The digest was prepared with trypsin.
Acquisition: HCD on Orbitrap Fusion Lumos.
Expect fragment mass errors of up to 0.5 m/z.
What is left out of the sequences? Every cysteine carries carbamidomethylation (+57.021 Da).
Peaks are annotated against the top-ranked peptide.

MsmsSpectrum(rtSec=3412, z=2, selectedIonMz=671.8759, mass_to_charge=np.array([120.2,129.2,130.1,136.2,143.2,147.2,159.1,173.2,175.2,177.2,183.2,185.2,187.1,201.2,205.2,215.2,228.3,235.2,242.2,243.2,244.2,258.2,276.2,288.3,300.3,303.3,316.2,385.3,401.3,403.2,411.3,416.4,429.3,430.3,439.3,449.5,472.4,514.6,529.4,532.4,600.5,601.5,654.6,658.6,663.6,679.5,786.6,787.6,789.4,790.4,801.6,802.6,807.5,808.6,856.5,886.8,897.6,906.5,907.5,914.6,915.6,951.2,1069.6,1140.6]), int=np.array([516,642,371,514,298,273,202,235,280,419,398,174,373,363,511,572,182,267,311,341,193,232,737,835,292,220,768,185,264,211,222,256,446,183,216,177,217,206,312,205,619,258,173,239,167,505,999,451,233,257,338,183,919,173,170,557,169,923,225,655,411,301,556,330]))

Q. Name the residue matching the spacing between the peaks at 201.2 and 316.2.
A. The spacing of 115.0 matches aspartate (D), whose residue mass is 115.0.

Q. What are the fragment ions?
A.
ion	m/z
y1 +K	147.2
y2 +R	303.3
y3 +I	416.4
y4 +I	529.4
y5 +A	600.5
y6 +W	786.6
y7 +Q	914.6
y8 2+ +L	514.6
b2 +[Acetyl]-SA	201.2
b3 +D	316.2
b4 +L	429.3
y1-H2O	129.2
y7-NH3	897.6
b2-H2O	183.2
b4-H2O	411.3
a2	173.2
a3	288.3
a4	401.3
imm W	159.1
y5 isotope	601.5
y6 isotope	787.6
y7 isotope	915.6

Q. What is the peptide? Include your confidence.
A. [Acetyl]-SADLQWAIIRK 99%

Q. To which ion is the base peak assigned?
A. At m/z 786.6: y6, corresponding to the last 6 residues (WAIIRK), charge 1+.